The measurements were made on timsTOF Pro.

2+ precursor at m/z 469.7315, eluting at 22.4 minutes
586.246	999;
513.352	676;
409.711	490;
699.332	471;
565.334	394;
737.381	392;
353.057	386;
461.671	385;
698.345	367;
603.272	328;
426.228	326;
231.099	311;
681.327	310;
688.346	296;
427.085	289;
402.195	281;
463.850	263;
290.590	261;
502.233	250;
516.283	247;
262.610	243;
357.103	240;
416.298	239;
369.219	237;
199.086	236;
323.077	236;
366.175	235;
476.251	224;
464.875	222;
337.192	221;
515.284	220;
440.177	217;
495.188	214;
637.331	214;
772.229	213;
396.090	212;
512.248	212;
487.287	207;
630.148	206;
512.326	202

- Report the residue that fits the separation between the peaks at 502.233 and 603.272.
  A residue mass of 101.048, that of threonine (T), matches the observed gap of 101.039.

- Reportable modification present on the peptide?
  Nope.

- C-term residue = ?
  G, glycine.

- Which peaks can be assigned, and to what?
  357.103 is b4-NH3; 402.195 is internal GDKT; 502.233 is b5; 565.334 is y5; 586.246 is b6-NH3; 603.272 is b6; 698.345 is b7-H2O; 699.332 is b7-NH3; 737.381 is y7

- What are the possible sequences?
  {"SNGDKTLFG": "confident, 99%"}

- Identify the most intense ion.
  m/z 586.246: b6-NH3, the first 6 residues (SNGDKT), charge 1+ after loss of ammonia.

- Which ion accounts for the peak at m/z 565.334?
  Peak m/z 565.334 -> y5: the last 5 residues (KTLFG), charge 1+.

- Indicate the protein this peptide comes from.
  Elongation factor 1-gamma (LOC101496237, A0A1S2X984, Cicer arietinum), residues 77 to 85.